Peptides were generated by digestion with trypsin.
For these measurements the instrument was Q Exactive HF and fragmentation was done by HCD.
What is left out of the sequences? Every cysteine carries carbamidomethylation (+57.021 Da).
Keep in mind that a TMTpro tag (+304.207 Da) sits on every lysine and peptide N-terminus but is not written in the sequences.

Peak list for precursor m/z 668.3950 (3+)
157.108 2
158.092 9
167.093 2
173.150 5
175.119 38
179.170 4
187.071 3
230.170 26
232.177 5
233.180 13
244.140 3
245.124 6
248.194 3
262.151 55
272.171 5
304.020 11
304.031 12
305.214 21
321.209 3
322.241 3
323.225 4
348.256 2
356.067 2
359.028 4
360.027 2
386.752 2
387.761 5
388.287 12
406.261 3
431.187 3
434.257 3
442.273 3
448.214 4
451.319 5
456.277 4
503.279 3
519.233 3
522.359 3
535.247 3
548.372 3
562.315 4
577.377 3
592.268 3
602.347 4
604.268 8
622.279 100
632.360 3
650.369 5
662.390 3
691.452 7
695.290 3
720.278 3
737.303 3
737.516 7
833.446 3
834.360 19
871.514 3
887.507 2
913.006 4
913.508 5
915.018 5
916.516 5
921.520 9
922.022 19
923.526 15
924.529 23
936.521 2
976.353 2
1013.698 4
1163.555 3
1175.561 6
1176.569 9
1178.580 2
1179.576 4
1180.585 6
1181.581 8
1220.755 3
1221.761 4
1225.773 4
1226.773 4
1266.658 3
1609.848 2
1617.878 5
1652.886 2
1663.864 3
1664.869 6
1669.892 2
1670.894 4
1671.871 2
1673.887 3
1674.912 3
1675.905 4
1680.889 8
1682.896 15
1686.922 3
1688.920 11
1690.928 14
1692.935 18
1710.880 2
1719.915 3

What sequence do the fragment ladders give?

With m/z 668.3950 and charge 3+, the precursor has a neutral mass of 2002.163 Da.

Reading the y ions from the C-terminus, with water plus a proton (19.018) as the start:
y1 175.119: +156.101 = R
y2 262.151: +87.032 = S
y 448.214: +186.063 = a gap consistent with W, or A + D, or E + G
y 535.247: +87.033 = S
y 622.279: +87.032 = S
y 737.303: +115.024 = D
y 834.360: +97.057 = P
y 1266.658: +432.298 = K(+304.21)
Spacing between the final y ion and MH+: 736.51 = K(+304.21) with the terminal +304.21

Reading, N- to C-terminus: KKPDSS<gap 186.063>SR (unresolved stretches are given as masses).

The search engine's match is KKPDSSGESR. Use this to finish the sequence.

186.063: GE, 186.064 by calculation
The peptide's calculated mass is 2002.163 Da.

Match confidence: very high
Peak assignments: 157.108 [y1-H2O] | 158.092 [y1-NH3] | 175.119 [y1] | 244.140 [y2-H2O] | 245.124 [y2-NH3] | 262.151 [y2] | 305.214 [tag ion] | 431.187 [y4-NH3] | 448.214 [y4] | 535.247 [y5] | 604.268 [y6-H2O] | 622.279 [y6] | 662.390 [precursor-H2O(3+)] | 691.452 [b4(2+)] | 720.278 [y7-NH3] | 737.303 [y7] | 737.516 [b1] | 834.360 [y8] | 871.514 [b8(2+)] | 1266.658 [y9]